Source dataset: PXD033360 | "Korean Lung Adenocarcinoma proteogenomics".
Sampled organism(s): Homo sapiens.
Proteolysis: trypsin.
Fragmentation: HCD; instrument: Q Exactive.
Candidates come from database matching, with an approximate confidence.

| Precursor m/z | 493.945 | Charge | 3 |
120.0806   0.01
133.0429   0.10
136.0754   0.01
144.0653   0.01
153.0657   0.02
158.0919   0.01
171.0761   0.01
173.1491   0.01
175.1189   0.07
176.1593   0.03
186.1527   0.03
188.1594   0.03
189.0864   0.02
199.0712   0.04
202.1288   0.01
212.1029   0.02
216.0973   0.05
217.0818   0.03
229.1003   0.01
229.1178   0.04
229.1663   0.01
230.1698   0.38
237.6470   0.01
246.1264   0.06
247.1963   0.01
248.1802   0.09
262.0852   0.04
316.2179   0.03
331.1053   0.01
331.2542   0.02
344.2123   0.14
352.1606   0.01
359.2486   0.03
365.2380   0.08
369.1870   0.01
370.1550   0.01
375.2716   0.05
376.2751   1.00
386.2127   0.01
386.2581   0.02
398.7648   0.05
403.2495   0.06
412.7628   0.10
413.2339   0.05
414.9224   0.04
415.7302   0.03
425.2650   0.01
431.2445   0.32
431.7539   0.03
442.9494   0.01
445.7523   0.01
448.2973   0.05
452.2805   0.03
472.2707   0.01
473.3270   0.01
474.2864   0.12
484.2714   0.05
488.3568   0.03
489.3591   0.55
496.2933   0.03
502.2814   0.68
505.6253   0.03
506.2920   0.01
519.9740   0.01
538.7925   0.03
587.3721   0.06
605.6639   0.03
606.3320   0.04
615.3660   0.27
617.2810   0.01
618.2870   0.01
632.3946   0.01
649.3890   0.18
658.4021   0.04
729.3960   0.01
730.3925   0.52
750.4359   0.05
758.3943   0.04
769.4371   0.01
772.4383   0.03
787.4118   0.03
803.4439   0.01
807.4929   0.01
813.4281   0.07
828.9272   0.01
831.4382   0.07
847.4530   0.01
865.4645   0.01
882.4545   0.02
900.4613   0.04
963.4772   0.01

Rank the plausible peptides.
(+229.16)-NSALDTC(+57.02)IK(+229.16)
ID confidence: confident

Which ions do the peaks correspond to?
y1 at 376.2751; y2 at 489.3591; y3 at 649.3890; y4 at 750.4359; y5 at 865.4645; b1 at 344.2123; b2 at 431.2445; b3 at 502.2814; b4 at 615.3660; b5 at 730.3925; b6 at 831.4382; y1-NH3 at 359.2486; y5-H2O at 847.4530; b2-H2O at 413.2339; b3-H2O at 484.2714; b6-H2O at 813.4281; a1 at 316.2179; a2 at 403.2495; a3 at 474.2864; a4 at 587.3721; a6 at 803.4439; int. DT-CO at 189.0864; int. DT-H2O at 199.0712; int. DT at 217.0818; int. LD at 229.1178; int. TC(+57.02) at 262.0852; imm C(cam) at 133.0429; whole tag at 230.1698

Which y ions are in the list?
y1, y2, y3, y4 and y5.

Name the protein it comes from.
Plasmalemma vesicle-associated protein (PLVAP, Q9BX97), residues 383 to 391.